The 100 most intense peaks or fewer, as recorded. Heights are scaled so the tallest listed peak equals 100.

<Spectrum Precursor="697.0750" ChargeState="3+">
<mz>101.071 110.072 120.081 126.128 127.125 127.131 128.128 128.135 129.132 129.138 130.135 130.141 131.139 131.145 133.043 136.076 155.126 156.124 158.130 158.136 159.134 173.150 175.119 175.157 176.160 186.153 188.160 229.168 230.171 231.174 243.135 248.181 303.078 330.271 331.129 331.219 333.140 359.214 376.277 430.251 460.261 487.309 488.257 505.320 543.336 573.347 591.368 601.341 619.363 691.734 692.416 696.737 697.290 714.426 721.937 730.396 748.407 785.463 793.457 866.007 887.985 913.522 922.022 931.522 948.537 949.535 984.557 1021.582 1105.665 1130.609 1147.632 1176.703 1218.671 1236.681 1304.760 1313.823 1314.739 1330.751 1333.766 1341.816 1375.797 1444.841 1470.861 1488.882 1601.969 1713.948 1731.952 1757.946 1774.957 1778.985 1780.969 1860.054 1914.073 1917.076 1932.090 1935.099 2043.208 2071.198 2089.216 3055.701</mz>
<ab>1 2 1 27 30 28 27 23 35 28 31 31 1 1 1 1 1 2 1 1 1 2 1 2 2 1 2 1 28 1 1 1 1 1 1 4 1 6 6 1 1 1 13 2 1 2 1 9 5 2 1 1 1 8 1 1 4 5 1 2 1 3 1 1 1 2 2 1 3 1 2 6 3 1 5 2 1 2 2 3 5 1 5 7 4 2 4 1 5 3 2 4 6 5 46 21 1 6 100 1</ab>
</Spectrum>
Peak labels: 2089.216: precursor, 129.132: reporter ion, 130.135: reporter ion, 130.141: reporter ion, 127.125: reporter ion, 129.138: reporter ion, 230.171: whole tag, 127.131: reporter ion, 126.128: reporter ion, 128.128: reporter ion, 128.135: reporter ion, 488.257: b2, 601.341: b3, 714.426: b4, 1488.882: y9, 359.214: b1, 376.277: y1, 1176.703: y6, 1375.797: y8, 785.463: b5, 1304.760: y7, 619.363: y3, 1470.861: b9, 1601.969: y10, 748.407: y4, 331.219: a1, 1341.816: b8, 913.522: b6, 1105.665: y5, 1713.948: b11, 505.320: y2, 573.347: a3, 984.557: b7, 866.007: y11++, 1313.823: a8, 460.261: a2, 131.139: reporter ion, 231.174: whole tag iso1, 487.309: y2-H2O, 101.071: Q immonium, 131.145: reporter ion, 730.396: y4-H2O
Candidates, best first:
* (tmt)-EEILAQAK(tmt)ENEK(tmt)	0.99
Matched intensity: 76%; Protein match: Myosin-9 (MYH9, P35579); Location: 1662-1673; Order taken from the database: none

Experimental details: Sampled organism(s): Homo sapiens. The sample: strain: iPSC line with NKX2-1 GFP and SFTPC tdTomato reporters; material: iPSC-derived alveolar epithelial type 2 cells; genotype: doxycycline-inducible KRAS G12D in AAVS1; extract: whole proteome; tmt mix: doxycycline vs vehicle. The protein sample was treated with trypsin for digestion. The spectra were recorded on Q Exactive HF-X. Multiply charged fragments may be listed at their singly charged m/z, since the data were charge-deconvoluted.